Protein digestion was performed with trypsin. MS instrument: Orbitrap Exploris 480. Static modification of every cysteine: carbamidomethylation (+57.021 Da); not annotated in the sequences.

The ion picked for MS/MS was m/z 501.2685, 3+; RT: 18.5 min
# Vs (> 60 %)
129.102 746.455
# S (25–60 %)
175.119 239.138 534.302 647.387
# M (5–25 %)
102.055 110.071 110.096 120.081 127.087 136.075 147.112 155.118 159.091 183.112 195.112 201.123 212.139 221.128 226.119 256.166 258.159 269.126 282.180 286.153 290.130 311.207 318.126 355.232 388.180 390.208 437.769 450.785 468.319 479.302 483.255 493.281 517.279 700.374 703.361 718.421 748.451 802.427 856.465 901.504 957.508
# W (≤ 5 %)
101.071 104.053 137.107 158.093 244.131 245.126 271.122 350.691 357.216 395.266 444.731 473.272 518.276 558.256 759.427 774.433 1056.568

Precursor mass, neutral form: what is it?
Take the m/z, subtract 1.00728, multiply what remains by 3, and you get 1500.784 Da.

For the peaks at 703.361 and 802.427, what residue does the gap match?
The spacing of 99.066 matches valine (V), whose residue mass is 99.068.

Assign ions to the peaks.
175.119 -> y(1), 802.427 -> b(7), 957.508 -> y(10), 703.361 -> b(6), 700.374 -> y(7), 856.465 -> y(9), 159.091 -> W immonium, 390.208 -> y(4), 901.504 -> b(8), 1056.568 -> y(11), 101.071 -> Q immonium, 104.053 -> M immonium, 158.093 -> y(1)-NH3, 774.433 -> a(7), 350.691 -> y(7)^2, 245.126 -> y(2)-NH3, 518.276 -> y(5)

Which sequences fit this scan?
- KMWVTGVVT[-18.0106]QGASR (0.90)

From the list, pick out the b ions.
b6, b7 and b8.

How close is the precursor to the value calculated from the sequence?
Error in ppm: -2.3 (calculated m/z 501.2696).

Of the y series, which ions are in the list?
y1, y4, y5, y7, y9, y10 and y11.